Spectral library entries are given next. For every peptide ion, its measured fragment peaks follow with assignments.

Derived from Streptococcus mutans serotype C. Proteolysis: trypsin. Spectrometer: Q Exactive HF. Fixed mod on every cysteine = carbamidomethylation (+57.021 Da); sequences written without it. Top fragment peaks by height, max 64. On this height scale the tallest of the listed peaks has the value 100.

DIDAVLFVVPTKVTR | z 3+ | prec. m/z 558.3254
(120.08,26) [Imm-F]
(128.11,3)
(129.10,16)
(130.09,7)
(136.08,5)
(141.10,4)
(143.12,3) [internal AV-CO]
(145.10,3)
(147.11,10)
(156.10,8)
(159.08,2) [internal DA-CO]
(161.93,2)
(171.11,3) [internal AV]
(173.13,36)
(175.12,5) [y1]
(183.11,4)
(185.16,4) [internal VL-CO]
(187.07,12) [internal DA]
(201.12,100) [a2]
(203.07,3)
(203.10,3)
(204.13,2)
(213.16,5) [internal VL]
(219.15,5) [internal FV-CO]
(229.12,15) [b2]
(231.10,10)
(233.17,7) [internal LF-CO]
(247.14,9) [internal FV]
(258.15,3)
(261.16,19) [internal LF]
(286.14,20) [internal DAV]
(303.66,26)
(344.15,12) [b3]
(351.22,7) [y6 2+]
(360.23,10) [internal VLF]
(399.22,5) [internal IDAV]
(402.62,3)
(407.25,7)
(415.18,5) [b4]
(546.29,4)
(604.38,2) [y5]
(684.41,2) [y6-NH3]
(701.43,61) [y6]
(756.78,3)
(770.79,4)
(800.50,32) [y7]
(885.58,3)
(899.57,26) [y8]
(1018.54,3)
(1046.64,25) [y9]
(1159.71,5) [y10]
(1160.72,7)
Chance of being right: 99%

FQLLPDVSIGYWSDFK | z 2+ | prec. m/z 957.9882
(136.08,4) [Imm-Y]
(147.11,1) [y1]
(148.06,6)
(159.09,3) [Imm-W]
(165.10,17)
(173.13,4) [internal SI-CO]
(200.14,7)
(201.12,2) [internal SI]
(211.11,4)
(213.09,7) [internal PD]
(228.13,15)
(229.12,4)
(240.10,1)
(241.08,12)
(242.08,4)
(242.15,2) [internal QL]
(248.14,2) [a2]
(258.11,2)
(259.09,16)
(276.13,100) [b2]
(277.10,4)
(282.18,4)
(294.18,8) [y2]
(303.70,3)
(312.16,5) [internal PDV]
(328.11,2)
(344.20,2)
(346.12,1)
(355.23,2) [internal QLL]
(357.18,9)
(372.19,2) [b3-NH3]
(381.18,2)
(381.25,2)
(389.16,2)
(389.22,47) [b3]
(393.21,2)
(399.19,5) [internal PDVS]
(443.14,1)
(474.31,1)
(496.24,3) [y4]
(569.30,1)
(624.33,2)
(638.34,2)
(682.32,12) [y5]
(732.35,2)
(737.41,5)
(845.39,5) [y6]
(866.45,5)
(902.40,21) [y7]
(965.52,5)
(980.51,2)
(1005.45,2)
(1015.48,5) [y8]
(1094.56,2)
(1102.52,12) [y9]
(1103.51,5)
(1120.49,6)
(1201.58,8) [y10]
(1316.61,2) [y11]
(1395.63,2)
(1413.67,43) [y12]
(1526.76,3) [y13]
(1527.74,2)
(1639.81,2) [y14]
Chance of being right: 99%